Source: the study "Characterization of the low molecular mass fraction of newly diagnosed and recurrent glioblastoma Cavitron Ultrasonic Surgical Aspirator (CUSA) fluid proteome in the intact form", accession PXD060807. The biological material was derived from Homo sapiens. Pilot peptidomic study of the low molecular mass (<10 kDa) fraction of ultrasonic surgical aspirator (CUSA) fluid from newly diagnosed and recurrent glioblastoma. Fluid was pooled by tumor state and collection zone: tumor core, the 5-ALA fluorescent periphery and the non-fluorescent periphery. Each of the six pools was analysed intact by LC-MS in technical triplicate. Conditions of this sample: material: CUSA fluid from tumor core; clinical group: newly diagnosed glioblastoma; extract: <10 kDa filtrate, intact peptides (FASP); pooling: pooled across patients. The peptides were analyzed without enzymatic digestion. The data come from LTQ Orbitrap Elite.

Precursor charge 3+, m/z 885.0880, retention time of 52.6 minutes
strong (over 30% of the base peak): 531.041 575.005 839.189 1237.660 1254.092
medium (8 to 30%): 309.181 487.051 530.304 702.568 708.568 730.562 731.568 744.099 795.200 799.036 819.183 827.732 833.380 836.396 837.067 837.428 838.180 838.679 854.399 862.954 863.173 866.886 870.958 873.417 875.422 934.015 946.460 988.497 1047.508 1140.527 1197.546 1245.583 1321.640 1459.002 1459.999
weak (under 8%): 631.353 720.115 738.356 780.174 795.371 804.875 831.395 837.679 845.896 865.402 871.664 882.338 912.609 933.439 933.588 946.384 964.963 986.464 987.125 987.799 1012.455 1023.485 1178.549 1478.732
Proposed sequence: LVNKESSETPDQFMTADETRNLQ, very likely
PTMs: none
Theoretical neutral mass: 2652.2337 Da
Cleavages seen: 10 of 22
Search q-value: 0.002
Source protein: CD44 antigen (CD44, P16070)
Species: Homo sapiens
Observed mass: 2652.242 Da
Stretches of unproven order: L1-T9, P10-F13, D17-E18
Assignments: 530.304 y4, 631.353 y5, 738.356 b13++, 833.380 y14++, 854.399 b15++, 875.422 y7, 946.460 y8, 988.497 b9, 1047.508 y9, 1140.527 b20++, 1178.549 y10, 1197.546 b21++, 1245.583 b22-NH3++, 1254.092 b22++